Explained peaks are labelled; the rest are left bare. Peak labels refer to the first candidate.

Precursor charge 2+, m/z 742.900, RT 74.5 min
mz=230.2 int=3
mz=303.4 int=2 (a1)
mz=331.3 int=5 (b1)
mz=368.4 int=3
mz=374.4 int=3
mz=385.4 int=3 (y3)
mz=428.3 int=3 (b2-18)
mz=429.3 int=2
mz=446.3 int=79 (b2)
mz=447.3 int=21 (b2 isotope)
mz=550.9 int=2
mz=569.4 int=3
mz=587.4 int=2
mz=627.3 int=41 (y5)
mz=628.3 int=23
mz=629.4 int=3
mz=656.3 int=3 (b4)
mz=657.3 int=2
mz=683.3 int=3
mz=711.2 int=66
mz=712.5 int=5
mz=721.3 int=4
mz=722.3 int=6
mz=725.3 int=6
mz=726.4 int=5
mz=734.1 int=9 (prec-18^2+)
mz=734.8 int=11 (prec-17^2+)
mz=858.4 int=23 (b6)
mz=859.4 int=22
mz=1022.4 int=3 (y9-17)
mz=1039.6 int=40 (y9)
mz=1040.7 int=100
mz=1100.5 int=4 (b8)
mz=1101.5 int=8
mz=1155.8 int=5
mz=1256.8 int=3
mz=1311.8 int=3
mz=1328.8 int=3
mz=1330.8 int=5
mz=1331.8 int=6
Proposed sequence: [TMT6plex]-TDPLSDNQPIR [almost certain, 99%]
Modified residues: a TMT 6/10/11-plex tag on the N-terminus
Formula: C60[13C]4H106N17[15N]O22
Bonds covered: 5 of 10
Source protein: Small ribosomal subunit protein uS2 (PAPYR_6278, A0ABQ8UFG5)
Residues: 436-446
Measured neutral mass: 1483.785 Da
Termini: one end was not made by the enzyme
Residues whose order the peaks leave open: P3-L4, S5-D6, N7-Q8, P9-R11

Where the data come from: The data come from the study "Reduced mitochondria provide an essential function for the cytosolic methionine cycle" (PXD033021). The sample comes from Paratrimastix pyriformis. Proteolytic enzyme: trypsin. MS/MS on Orbitrap Fusion, fragmentation by CID. MS2 resolution: low (0.5 m/z tolerance).